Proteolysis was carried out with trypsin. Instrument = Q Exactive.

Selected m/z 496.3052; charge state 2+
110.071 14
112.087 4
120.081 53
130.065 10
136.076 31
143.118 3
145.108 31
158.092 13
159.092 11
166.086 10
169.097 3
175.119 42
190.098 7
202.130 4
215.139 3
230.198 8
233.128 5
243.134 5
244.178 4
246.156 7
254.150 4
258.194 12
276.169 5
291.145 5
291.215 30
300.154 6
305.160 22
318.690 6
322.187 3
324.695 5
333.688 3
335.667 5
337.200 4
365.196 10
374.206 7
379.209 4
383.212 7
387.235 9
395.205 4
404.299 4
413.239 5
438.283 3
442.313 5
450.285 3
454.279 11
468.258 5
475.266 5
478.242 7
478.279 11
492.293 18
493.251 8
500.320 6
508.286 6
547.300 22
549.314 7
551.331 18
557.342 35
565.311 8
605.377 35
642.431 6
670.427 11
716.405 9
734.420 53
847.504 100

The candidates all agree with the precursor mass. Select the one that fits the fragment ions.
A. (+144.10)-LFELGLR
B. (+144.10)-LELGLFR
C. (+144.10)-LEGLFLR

Answer B: (+144.10)-LELGLFR.

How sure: 0.99
Interpreted peaks: 112.087 = R-17 immonium | 120.081 = F immonium | 145.108 = intact tag | 158.092 = y1-17 | 175.119 = y1 | 215.139 = int. EL-28 | 230.198 = a1 | 243.134 = int. EL | 258.194 = b1 | 300.154 = int. ELG | 305.160 = y2-17 | 322.187 = y2 | 387.235 = b2 | 413.239 = int. ELGL | 475.266 = y4-17 | 492.293 = y4 | 500.320 = b3 | 557.342 = b4 | 605.377 = y5 | 642.431 = a5 | 670.427 = b5 | 716.405 = y6-18 | 734.420 = y6